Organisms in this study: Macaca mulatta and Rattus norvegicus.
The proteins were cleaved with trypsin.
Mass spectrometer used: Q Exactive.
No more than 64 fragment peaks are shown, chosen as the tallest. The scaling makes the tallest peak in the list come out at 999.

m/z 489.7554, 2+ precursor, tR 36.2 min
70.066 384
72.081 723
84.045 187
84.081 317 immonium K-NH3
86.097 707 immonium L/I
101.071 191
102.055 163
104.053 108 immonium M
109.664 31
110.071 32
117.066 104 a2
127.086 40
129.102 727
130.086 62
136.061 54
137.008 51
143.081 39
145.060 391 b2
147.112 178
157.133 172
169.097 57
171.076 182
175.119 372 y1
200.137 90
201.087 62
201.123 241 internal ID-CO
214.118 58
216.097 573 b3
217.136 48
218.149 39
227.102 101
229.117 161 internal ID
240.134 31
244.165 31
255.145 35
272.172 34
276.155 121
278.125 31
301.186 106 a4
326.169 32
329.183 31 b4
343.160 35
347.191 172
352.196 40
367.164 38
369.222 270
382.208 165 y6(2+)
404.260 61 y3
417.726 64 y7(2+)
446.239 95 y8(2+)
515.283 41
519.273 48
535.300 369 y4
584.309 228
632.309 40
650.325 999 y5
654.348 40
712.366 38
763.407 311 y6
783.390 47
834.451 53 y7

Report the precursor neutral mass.
That works out to 977.496 Da: (m/z − 1.00728) × 2.

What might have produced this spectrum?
{"SGAIDMTKR": "99%"}

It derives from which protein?
Ankyrin 2 (ANK2, F7H4E8, Macaca mulatta), residues 3110 to 3118; number of other genes with the same peptide: 3.

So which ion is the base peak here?
m/z 650.325 is labelled y5, which refers to the last 5 residues (DMTKR), charge 1+.